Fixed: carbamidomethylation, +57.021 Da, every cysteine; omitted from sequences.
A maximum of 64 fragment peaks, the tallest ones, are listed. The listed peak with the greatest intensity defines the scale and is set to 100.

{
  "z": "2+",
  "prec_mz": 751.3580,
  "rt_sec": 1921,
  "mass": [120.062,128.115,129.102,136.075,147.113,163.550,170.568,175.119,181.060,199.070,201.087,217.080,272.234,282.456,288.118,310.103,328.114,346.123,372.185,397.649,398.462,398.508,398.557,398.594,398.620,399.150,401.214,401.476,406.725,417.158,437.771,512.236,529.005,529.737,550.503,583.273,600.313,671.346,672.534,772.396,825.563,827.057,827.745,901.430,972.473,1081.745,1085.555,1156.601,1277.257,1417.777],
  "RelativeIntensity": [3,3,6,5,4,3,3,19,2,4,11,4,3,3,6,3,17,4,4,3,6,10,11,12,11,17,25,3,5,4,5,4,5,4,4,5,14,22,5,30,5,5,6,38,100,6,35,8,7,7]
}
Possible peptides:
  ESEALAETAAQPER [0.99]
Modifications: none | Calculated mass: 1500.7056 Da | Precursor mass error: -2.8 ppm | Matched intensity: 70% | Backbone bonds with an ion: 10 of 13 | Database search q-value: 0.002 | Precursor neutral mass: 1500.701 Da
Assigned peaks:
175.119,y1
199.070,b2-18
201.087,EA internal
217.080,b2
288.118,SEA internal
328.114,b3-18
346.123,b3
372.185,TAAQ internal
399.150,b4-18
401.214,y3
417.158,b4
512.236,b5-18
583.273,b6-18
600.313,y5
671.346,y6
772.396,y7
901.430,y8
972.473,y9
1085.555,y10
1156.601,y11

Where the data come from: The material is from Schistosoma mansoni. Sample conditions: material: esophageal fragment of adult worm; time: adult, 45 days after mouse infection. Digestion of the proteins employed trypsin. Data were collected on Q Exactive HF.